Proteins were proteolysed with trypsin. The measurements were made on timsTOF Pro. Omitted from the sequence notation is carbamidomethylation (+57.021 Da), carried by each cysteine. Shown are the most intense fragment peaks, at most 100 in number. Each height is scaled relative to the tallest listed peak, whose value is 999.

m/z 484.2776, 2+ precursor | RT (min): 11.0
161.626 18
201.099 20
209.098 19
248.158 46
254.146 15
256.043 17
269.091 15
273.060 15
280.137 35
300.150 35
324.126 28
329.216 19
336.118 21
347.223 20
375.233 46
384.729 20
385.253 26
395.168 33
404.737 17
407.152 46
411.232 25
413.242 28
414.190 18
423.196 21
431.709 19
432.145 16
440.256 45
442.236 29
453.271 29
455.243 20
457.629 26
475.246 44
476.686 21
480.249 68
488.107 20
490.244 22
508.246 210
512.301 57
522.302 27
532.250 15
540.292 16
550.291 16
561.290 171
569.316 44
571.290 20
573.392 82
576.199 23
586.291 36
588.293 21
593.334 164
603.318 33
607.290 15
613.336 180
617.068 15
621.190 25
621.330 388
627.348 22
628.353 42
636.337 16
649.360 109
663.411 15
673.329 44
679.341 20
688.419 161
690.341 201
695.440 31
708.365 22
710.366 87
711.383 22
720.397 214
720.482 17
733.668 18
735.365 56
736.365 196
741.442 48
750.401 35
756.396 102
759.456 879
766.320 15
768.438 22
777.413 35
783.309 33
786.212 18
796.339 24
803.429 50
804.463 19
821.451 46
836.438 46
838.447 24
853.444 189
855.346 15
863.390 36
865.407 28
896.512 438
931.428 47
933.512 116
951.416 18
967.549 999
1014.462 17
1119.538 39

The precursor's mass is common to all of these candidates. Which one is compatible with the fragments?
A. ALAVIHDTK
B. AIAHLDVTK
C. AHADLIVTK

Answer: C

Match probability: 99%
Identified fragments: b2 at 209.10 | y2 at 248.16 | b3 at 280.14 | internal ADL at 300.15 | internal HAD at 324.13 | y3-H2O at 329.22 | y3 at 347.22 | b4 at 395.17 | a5 at 480.25 | b5 at 508.25 | y5 at 573.39 | a6 at 593.33 | b6-H2O at 603.32 | b6 at 621.33 | y6 at 688.42 | b7 at 720.40 | y7-H2O at 741.44 | y7 at 759.46 | b8-H2O at 803.43 | b8 at 821.45 | y8 at 896.51 | precursor at 967.55